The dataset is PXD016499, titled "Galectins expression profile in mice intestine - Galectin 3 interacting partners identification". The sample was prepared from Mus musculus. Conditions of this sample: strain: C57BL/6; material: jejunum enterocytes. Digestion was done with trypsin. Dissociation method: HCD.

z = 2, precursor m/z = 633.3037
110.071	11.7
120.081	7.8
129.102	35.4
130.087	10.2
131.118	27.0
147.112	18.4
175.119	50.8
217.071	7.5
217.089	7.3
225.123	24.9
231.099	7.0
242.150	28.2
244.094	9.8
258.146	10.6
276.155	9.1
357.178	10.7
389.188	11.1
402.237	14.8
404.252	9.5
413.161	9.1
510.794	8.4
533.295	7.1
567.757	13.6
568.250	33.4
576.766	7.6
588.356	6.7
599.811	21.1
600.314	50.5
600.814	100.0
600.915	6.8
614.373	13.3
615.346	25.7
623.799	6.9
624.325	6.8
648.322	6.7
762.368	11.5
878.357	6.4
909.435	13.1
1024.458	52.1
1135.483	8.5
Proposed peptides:
1. IQDFNDEKEK - high, 99%
Mods: none; Share of listed intensity explained: 43%; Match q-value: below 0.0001
Assignments:
110.071	11.7 [none]
120.081	7.8 [immonium F]
129.102	35.4 [y1-H2O]
130.087	10.2 [y1-NH3]
131.118	27.0 [none]
147.112	18.4 [y1]
175.119	50.8 [none]
217.071	7.5 [none]
217.089	7.3 [none]
225.123	24.9 [b2-NH3]
231.099	7.0 [none]
242.150	28.2 [b2]
244.094	9.8 [none]
258.146	10.6 [y2-H2O]
276.155	9.1 [y2]
357.178	10.7 [b3]
389.188	11.1 [none]
402.237	14.8 [none]
404.252	9.5 [y3]
413.161	9.1 [none]
510.794	8.4 [none]
533.295	7.1 [y4]
567.757	13.6 [y9-H2O²⁺]
568.250	33.4 [y9-NH3²⁺]
576.766	7.6 [y9²⁺]
588.356	6.7 [none]
599.811	21.1 [none]
600.314	50.5 [none]
600.814	100.0 [none]
600.915	6.8 [none]
614.373	13.3 [none]
615.346	25.7 [none]
623.799	6.9 [none]
624.325	6.8 [none]
648.322	6.7 [y5]
762.368	11.5 [y6]
878.357	6.4 [none]
909.435	13.1 [y7]
1024.458	52.1 [y8]
1135.483	8.5 [none]